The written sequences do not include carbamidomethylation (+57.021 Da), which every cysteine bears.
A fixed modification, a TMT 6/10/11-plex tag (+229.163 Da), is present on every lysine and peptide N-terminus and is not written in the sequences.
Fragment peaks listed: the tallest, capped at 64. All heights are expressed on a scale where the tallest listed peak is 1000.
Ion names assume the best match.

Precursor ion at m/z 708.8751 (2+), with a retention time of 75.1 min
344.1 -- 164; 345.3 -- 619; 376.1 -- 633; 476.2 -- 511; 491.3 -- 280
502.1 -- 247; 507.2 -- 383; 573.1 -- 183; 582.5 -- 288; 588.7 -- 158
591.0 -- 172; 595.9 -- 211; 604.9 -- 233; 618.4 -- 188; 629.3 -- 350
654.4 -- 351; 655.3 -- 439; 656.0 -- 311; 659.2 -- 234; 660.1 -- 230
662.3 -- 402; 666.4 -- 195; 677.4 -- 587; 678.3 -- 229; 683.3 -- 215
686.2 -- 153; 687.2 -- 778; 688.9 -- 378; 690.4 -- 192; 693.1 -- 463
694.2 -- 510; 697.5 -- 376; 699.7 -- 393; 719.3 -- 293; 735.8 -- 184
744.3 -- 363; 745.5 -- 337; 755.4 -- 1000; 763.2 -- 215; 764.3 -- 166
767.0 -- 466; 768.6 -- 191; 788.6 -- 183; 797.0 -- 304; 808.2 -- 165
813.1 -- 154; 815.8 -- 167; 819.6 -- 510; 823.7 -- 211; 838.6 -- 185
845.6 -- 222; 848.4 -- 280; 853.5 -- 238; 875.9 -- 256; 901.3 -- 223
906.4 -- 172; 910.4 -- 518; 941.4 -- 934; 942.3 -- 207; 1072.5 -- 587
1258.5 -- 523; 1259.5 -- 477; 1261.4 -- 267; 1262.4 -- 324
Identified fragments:
- 376.1: y1 +K
- 507.2: y2 +M
- 654.4: y3 +F
- 755.4: y4 +T
- 941.4: y5 +W
- 1072.5: y6 +M
- 345.3: b1 +D
- 476.2: b2 +M
- 662.3: b3 +W
- 910.4: b5 +TF
- 699.7: prec-H2O 2+
- 942.3: y5 13C
Match: DMWTFMK [very high, 99%]
PTMs: only the fixed ones
Molecular formula: C60[13C]8H103N11[15N]2O15S2
Monoisotopic mass: 1415.7347 Da
Precursor mass error: +0.7 ppm
Cleavages seen: 6 of 6

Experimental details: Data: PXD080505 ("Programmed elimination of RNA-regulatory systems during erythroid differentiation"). The study covers Homo sapiens and Mus musculus. Digestion was done with trypsin. The experiment used CID for fragmentation. Fragment masses are of low resolution, good to about 0.5 m/z.